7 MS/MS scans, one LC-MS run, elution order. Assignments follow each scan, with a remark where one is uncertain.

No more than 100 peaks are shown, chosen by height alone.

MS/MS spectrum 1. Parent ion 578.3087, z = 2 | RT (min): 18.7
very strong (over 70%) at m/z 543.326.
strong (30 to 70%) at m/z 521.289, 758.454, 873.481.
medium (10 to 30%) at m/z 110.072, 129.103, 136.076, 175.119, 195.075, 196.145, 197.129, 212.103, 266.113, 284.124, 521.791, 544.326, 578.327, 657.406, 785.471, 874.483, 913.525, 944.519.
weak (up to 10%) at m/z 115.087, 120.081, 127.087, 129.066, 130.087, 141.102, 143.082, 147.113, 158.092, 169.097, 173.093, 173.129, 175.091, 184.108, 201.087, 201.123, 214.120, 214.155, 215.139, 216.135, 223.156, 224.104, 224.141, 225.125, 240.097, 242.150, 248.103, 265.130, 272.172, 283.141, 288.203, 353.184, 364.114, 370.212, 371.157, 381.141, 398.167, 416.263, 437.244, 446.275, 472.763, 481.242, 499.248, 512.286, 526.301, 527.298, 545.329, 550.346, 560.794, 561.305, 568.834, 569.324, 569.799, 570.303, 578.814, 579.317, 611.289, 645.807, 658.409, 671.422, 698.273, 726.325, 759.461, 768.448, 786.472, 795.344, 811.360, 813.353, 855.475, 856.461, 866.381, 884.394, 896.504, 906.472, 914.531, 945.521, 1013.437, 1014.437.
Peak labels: 175.12 [y1 +R] | 288.20 [y2 +I] | 446.28 [y4 +GT] | 543.33 [y5 +P] | 671.42 [y6 +K] | 758.45 [y7 +S] | 873.48 [y8 +D] | 437.24 [y8^2] | 944.52 [y9 +A] | 472.76 [y9^2] | 521.29 [y10^2 +P] | 212.10 [b2 +NP] | 283.14 [b3 +A] | 398.17 [b4 +D] | 158.09 [y1-NH3] | 526.30 [y5-NH3] | 855.48 [y8-H2O] | 856.46 [y8-NH3] | 512.29 [y10-H2O^2] | 195.08 [b2-NH3] | 265.13 [b3-H2O] | 266.11 [b3-NH3] | 381.14 [b4-NH3] | 184.11 [a2] | 569.80 [parent-NH3^2] | 141.10 [int(PA-CO)] | 169.10 [int(PA)] | 197.13 [int(TI-H2O)] | 215.14 [int(TI)] | 216.14 [int(SK)] | 284.12 [int(PAD)] | 370.21 [int(SKPG)] | 371.16 [int(PADS)] | 499.25 [int(PADSK)] | 521.79 [y10^2 iso1] | 544.33 [y5 iso1] | 545.33 [y5 iso2] | 570.30 [parent-NH3^2 iso1] | 759.46 [y7 iso1] | 874.48 [y8 iso1] | 945.52 [y9 iso1]
ID: NPADSKPGTIR (0.99)

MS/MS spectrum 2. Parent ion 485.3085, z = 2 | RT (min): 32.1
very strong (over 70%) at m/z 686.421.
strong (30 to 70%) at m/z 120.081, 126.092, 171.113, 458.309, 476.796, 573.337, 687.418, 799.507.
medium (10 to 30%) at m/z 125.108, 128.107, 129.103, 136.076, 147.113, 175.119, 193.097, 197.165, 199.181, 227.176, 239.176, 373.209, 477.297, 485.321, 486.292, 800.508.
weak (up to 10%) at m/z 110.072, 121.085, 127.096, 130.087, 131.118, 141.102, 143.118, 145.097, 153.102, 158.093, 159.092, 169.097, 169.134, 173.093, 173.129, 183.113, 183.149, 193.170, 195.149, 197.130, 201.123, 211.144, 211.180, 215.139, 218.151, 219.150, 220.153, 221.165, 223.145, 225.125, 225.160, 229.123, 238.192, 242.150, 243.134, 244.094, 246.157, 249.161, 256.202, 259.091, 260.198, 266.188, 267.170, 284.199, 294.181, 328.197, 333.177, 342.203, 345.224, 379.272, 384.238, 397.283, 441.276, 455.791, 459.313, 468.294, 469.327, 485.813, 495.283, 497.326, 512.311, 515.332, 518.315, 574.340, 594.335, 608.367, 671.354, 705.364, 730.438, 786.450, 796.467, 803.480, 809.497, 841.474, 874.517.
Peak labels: 175.12 [y1 +R] | 246.16 [y2 +A] | 345.22 [y3 +V] | 458.31 [y4 +I] | 573.34 [y5 +D] | 686.42 [y6 +L] | 799.51 [y7 +L] | 171.11 [b1 +[Acetyl]-K] | 284.20 [b2 +L] | 397.28 [b3 +L] | 512.31 [b4 +D] | 158.09 [y1-NH3] | 328.20 [y3-NH3] | 266.19 [b2-H2O] | 267.17 [b2-NH3] | 379.27 [b3-H2O] | 495.28 [b4-NH3] | 608.37 [b5-NH3] | 143.12 [a1] | 256.20 [a2] | 476.80 [parent-NH3^2] | 199.18 [int(LL-CO)] | 227.18 [int(LL)] | 342.20 [int(LLD)] | 459.31 [y4 iso1] | 477.30 [parent-NH3^2 iso1] | 574.34 [y5 iso1] | 800.51 [y7 iso1]
ID: [Acetyl]-KLLDIVAR (0.90)

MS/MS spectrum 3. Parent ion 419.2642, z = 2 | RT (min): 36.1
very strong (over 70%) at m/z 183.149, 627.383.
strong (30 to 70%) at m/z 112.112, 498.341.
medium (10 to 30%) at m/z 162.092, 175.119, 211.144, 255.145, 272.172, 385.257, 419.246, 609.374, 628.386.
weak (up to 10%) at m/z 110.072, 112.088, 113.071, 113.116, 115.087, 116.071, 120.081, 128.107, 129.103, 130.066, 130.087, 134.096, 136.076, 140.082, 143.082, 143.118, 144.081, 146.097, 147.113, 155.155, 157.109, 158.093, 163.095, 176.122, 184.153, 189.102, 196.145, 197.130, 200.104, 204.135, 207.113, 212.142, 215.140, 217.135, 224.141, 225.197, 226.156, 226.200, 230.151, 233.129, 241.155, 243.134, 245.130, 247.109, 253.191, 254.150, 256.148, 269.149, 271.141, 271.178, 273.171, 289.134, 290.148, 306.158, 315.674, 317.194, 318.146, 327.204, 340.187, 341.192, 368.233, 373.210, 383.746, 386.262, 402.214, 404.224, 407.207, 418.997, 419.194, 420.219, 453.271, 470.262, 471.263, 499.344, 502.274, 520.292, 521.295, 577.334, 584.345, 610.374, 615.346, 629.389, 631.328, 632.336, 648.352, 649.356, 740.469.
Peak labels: 175.12 [y1 +R] | 272.17 [y2 +P] | 385.26 [y3 +I] | 498.34 [y4 +I] | 627.38 [y5 +E] | 740.47 [y6 +L] | 211.14 [b2 +[Delta:H(2)C(2)]-AL] | 340.19 [b3 +E] | 453.27 [b4 +I] | 157.11 [y1-H2O] | 158.09 [y1-NH3] | 255.15 [y2-NH3] | 368.23 [y3-NH3] | 609.37 [y5-H2O] | 183.15 [a2] | 215.14 [int(LE-CO)] | 243.13 [int(LE)] | 112.09 [immonium R-NH3] | 176.12 [y1 iso1] | 184.15 [a2 iso1] | 256.15 [y2-NH3 iso1] | 341.19 [b3 iso1] | 386.26 [y3 iso1] | 499.34 [y4 iso1] | 610.37 [y5-H2O iso1] | 628.39 [y5 iso1] | 629.39 [y5 iso2]
ID: [Delta:H(2)C(2)]-ALEIIPR (0.85)

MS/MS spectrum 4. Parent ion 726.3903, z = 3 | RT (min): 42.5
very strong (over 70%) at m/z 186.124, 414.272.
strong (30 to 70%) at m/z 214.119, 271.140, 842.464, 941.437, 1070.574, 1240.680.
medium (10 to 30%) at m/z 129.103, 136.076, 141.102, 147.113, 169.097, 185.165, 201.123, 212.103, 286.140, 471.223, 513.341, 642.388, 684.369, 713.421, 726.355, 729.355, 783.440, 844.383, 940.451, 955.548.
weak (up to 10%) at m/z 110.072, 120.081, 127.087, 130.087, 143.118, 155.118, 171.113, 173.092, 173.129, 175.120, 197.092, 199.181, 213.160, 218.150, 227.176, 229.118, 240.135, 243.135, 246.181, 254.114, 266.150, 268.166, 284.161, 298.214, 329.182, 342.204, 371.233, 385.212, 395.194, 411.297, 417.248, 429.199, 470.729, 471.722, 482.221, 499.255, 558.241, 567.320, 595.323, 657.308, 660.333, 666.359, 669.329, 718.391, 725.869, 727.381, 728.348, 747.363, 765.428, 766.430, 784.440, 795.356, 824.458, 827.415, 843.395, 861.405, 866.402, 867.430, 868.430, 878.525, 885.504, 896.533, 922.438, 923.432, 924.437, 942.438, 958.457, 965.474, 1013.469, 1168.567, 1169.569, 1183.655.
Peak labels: -
ID: not identified

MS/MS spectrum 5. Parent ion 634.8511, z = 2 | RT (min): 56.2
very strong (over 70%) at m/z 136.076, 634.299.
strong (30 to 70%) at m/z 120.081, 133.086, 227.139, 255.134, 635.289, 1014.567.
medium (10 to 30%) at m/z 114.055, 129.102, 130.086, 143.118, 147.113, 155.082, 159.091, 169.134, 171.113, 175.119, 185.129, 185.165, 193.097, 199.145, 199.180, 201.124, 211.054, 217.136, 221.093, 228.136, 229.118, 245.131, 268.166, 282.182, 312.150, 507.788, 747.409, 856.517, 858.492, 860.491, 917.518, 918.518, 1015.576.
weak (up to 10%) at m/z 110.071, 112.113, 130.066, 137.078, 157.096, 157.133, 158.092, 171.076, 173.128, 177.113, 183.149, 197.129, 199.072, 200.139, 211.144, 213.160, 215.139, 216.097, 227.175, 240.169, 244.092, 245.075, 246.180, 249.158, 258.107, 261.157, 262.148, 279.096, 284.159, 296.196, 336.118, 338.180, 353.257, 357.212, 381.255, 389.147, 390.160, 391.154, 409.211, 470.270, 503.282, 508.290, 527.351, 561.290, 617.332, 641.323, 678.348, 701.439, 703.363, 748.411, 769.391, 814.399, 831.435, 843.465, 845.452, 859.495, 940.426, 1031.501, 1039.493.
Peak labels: 147.11 [y1 +K] | 246.18 [y2 +V] | 503.28 [y4 +EQ] | 747.41 [y6 +IM] | 860.49 [y7 +L] | 917.52 [y8 +G] | 1014.57 [y9 +P] | 507.79 [y9^2] | 255.13 [b2 +[Delta:H(2)C(2)]-LD] | 409.21 [b4 +PG] | 129.10 [y1-H2O] | 130.09 [y1-NH3] | 357.21 [y3-NH3] | 843.47 [y7-NH3] | 112.11 [a1] | 227.14 [a2] | 268.17 [int(PGL)] | 389.15 [int(MEQ)] | 508.29 [y9^2 iso1] | 748.41 [y6 iso1] | 918.52 [y8 iso1] | 1015.58 [y9 iso1]
ID: [Delta:H(2)C(2)]-LDPGLIMEQVK (0.85)

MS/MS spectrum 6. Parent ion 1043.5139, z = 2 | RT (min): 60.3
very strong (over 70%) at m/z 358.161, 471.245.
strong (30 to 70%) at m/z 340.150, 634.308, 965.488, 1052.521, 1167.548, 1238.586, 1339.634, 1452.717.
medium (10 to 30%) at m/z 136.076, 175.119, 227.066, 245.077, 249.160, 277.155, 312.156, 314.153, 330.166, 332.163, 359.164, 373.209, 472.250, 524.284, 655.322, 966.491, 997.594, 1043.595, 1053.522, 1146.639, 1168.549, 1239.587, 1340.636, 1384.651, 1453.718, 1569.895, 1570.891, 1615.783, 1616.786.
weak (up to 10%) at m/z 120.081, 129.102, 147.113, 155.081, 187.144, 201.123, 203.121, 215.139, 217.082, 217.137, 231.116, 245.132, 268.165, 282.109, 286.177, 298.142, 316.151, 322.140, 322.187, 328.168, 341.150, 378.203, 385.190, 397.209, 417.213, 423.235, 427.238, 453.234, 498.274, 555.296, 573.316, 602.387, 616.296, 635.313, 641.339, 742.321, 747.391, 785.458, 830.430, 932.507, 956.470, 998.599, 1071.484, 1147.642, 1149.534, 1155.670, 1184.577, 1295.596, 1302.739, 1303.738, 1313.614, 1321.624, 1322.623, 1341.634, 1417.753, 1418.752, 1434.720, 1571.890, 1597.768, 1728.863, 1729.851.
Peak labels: 175.12 [y1 +R] | 322.19 [y2 +F] | 423.24 [y3 +T] | 524.28 [y4 +T] | 655.32 [y5 +M] | 965.49 [y8 +PNV] | 1052.52 [y9 +S] | 1167.55 [y10 +D] | 1238.59 [y11 +A] | 1339.63 [y12 +T] | 1452.72 [y13 +L] | 1615.78 [y14 +Y] | 1728.86 [y15 +I] | 245.08 [b2 +[Acetyl]-DS] | 358.16 [b3 +I] | 471.25 [b4 +I] | 634.31 [b5 +Y] | 747.39 [b6 +L] | 1149.53 [y10-H2O] | 1321.62 [y12-H2O] | 1597.77 [y14-H2O] | 227.07 [b2-H2O] | 340.15 [b3-H2O] | 453.23 [b4-H2O] | 616.30 [b5-H2O] | 830.43 [b7-H2O] | 217.08 [a2] | 330.17 [a3] | 187.14 [int(LT-CO)] | 201.12 [int(SI)] | 203.12 [int(VM-CO)] | 215.14 [int(LT)] | 231.12 [int(VM)] | 249.16 [int(IY-CO)] | 268.17 [int(LTA-H2O)] | 277.16 [int(IY)] | 286.18 [int(LTA)] | 314.15 [int(VMT-H2O)] | 332.16 [int(VMT)] | 378.20 [int(YLT)] | 120.08 [immonium F] | 136.08 [immonium Y] | 341.15 [b3-H2O iso1] | 359.16 [b3 iso1] | 472.25 [b4 iso1] | 635.31 [b5 iso1] | 966.49 [y8 iso1] | 1053.52 [y9 iso1] | 1168.55 [y10 iso1] | 1239.59 [y11 iso1] | 1322.62 [y12-H2O iso1] | 1340.64 [y12 iso1] | 1341.63 [y12 iso2] | 1453.72 [y13 iso1] | 1616.79 [y14 iso1]
ID: [Acetyl]-DSIIYLTADSPNVMTTFR (0.70)

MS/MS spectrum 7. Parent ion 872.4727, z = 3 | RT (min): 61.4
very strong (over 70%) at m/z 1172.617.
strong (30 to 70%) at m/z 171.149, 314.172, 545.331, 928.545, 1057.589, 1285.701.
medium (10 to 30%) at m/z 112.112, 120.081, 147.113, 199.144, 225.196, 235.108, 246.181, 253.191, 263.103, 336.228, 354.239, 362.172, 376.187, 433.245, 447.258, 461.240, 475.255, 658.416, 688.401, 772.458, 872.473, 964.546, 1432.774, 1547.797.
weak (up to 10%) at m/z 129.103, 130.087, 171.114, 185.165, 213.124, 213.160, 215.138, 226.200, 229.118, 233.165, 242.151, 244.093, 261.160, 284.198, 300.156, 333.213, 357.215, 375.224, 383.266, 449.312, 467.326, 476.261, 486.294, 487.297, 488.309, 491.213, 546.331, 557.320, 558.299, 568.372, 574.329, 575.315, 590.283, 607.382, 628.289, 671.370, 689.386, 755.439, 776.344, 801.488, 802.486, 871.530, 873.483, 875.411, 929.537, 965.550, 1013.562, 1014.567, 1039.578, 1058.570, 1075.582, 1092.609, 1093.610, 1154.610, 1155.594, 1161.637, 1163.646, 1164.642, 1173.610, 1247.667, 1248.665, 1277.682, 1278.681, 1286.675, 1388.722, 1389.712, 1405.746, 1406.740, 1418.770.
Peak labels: 147.11 [y1 +K] | 246.18 [y2 +V] | 333.21 [y3 +S] | 447.26 [y4 +N] | 575.32 [y5 +Q] | 688.40 [y6 +L] | 801.49 [y7 +L] | 964.55 [y8 +Y] | 1092.61 [y9 +Q] | 1163.65 [y10 +A] | 1277.68 [y11 +N] | 1405.75 [y12 +Q] | 253.19 [b2 +[Delta:H(2)C(2)]-II] | 354.24 [b3 +T] | 467.33 [b4 +I] | 568.37 [b5 +T] | 129.10 [y1-H2O] | 130.09 [y1-NH3] | 671.37 [y6-NH3] | 1075.58 [y9-NH3] | 1388.72 [y12-NH3] | 336.23 [b3-H2O] | 449.31 [b4-H2O] | 607.38 [b6-H2O] | 112.11 [a1] | 225.20 [a2] | 872.47 [parent^3] | 226.20 [a2 iso1] | 802.49 [y7 iso1] | 965.55 [y8 iso1] | 1093.61 [y9 iso1] | 1164.64 [y10 iso1] | 1278.68 [y11 iso1] | 1406.74 [y12 iso1]
ID: [Delta:H(2)C(2)]-IITITGTQDQIQNAQYLLQNSVK (0.90)

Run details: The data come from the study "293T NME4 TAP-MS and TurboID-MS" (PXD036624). Species: Homo sapiens. The sample: strain: HEK293T; material: cells; treatment: bait: NME4. Digestion protease: trypsin. For these measurements the instrument was Q Exactive HF and fragmentation was done by HCD.